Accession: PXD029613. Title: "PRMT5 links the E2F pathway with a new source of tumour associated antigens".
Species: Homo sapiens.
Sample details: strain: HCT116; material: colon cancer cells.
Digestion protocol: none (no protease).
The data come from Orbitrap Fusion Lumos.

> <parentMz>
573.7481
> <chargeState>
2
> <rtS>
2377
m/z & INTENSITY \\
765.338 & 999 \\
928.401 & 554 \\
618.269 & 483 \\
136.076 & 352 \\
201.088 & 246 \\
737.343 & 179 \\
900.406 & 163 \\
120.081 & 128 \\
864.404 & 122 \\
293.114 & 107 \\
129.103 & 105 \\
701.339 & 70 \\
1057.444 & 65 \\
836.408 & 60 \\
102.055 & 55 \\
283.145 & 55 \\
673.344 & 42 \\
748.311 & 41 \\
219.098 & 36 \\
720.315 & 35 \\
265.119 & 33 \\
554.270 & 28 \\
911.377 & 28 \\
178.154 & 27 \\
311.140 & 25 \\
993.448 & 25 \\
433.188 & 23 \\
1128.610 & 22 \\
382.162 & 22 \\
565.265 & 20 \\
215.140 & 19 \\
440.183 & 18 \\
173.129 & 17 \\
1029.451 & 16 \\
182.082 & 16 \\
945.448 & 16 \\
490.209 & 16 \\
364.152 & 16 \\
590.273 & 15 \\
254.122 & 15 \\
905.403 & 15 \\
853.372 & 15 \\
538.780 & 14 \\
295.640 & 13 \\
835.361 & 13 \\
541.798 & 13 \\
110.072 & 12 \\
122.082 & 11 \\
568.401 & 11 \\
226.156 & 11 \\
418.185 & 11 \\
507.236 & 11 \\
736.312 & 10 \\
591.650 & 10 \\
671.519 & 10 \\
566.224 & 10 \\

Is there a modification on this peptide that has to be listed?
Yes, the peptide carries oxidation on M3.

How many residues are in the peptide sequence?
Residues: 9.

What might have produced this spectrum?
REM(ox)GQFYEA (0.99)

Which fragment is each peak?
immonium E 102.055
immonium F 120.081
immonium Y 136.076
y2-H2O 201.088
y2 219.098
internal YE-CO 265.119
internal FY-CO 283.145
internal YE 293.114
internal FY 311.140
y3-H2O 364.152
y3 382.162
b3 433.188
internal FYE 440.183
b4 490.209
b5-CH4SO 554.270
a5 590.273
b5 618.269
b6-CH4SO 701.339
a6 737.343
b6-NH3 748.311
b6 765.338
b7-CH4SO 864.404
a7 900.406
b7-NH3 911.377
b7 928.401
b8-CH4SO 993.448
a8 1029.451
b8 1057.444

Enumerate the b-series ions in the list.
b3, b4, b5, b6, b7 and b8.